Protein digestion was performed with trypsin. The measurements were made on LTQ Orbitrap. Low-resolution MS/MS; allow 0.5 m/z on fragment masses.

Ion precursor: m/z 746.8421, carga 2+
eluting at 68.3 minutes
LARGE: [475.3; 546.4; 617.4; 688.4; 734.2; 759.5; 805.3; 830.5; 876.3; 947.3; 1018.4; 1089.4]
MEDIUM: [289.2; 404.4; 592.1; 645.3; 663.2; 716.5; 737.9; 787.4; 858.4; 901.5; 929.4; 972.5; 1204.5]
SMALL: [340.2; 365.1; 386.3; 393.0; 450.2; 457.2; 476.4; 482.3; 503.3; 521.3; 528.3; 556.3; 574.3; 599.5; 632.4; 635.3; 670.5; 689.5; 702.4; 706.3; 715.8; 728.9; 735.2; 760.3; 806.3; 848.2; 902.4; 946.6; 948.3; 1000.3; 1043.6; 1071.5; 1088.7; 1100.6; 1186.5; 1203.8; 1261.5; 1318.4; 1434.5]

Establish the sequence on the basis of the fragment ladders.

With a charge of 2+, the precursor at m/z 746.8421 amounts to 1491.670 Da as a neutral molecule.

From the C-terminus, the y series, with water plus one proton (19.018) as its origin:
y 289.2: +270.2 = a gap consistent with N + R
y 404.4: +115.2 = D
y 475.3: +70.9 = A
y 546.4: +71.1 = A
y 617.4: +71.0 = A
y 688.4: +71.0 = A
y 759.5: +71.1 = A
y 830.5: +71.0 = A
y 901.5: +71.0 = A
y 972.5: +71.0 = A
Last y -> MH+ (whole peptide): 520.2 = a gap that this step does not resolve

We read the b series from the N-terminus, starting from a proton (1.007):
b 521.3: +520.3 = a gap that this step does not resolve
b 592.1: +70.8 = A
b 663.2: +71.1 = A
b 734.2: +71.0 = A
b 805.3: +71.1 = A
b 876.3: +71.0 = A
b 947.3: +71.0 = A
b 1018.4: +71.1 = A
b 1089.4: +71.0 = A
b 1204.5: +115.1 = D
b 1261.5: +57.0 = G
b 1318.4: +56.9 = G
Subtract the last b ion from the whole peptide (MH+, less water): 156.3 = R

Reading, N- to C-terminus: [520.3 Da]AAAAAAAADGGR (unresolved stretches are given as masses).

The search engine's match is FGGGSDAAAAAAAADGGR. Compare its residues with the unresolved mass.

Gap 520.3 -> FGGGSD (520.192)
Peptide mass: 1491.670 Da (calculated).

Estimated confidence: 99%
Fragment ions: 289.2 -> y3, 386.3 -> y4-H2O, 404.4 -> y4, 457.2 -> y5-H2O, 475.3 -> y5, 476.4 -> y5 13C, 503.3 -> b6-H2O, 521.3 -> b6, 528.3 -> y6-H2O, 546.4 -> y6, 574.3 -> b7-H2O, 592.1 -> b7, 599.5 -> y7-H2O, 617.4 -> y7, 635.3 -> a8, 645.3 -> b8-H2O, 663.2 -> b8, 670.5 -> y8-H2O, 688.4 -> y8, 689.5 -> y8 13C, 716.5 -> b9-H2O, 734.2 -> b9, 735.2 -> b9 13C, 737.9 -> p-H2O++, 759.5 -> y9, 760.3 -> y9 13C, 787.4 -> b10-H2O, 805.3 -> b10, 806.3 -> b10 13C, 830.5 -> y10, 858.4 -> b11-H2O, 876.3 -> b11, 901.5 -> y11, 902.4 -> y11 13C, 929.4 -> b12-H2O, 947.3 -> b12, 948.3 -> b12 13C, 972.5 -> y12, 1000.3 -> b13-H2O, 1018.4 -> b13, 1071.5 -> b14-H2O, 1089.4 -> b14, 1186.5 -> b15-H2O, 1204.5 -> b15, 1261.5 -> b16, 1318.4 -> b17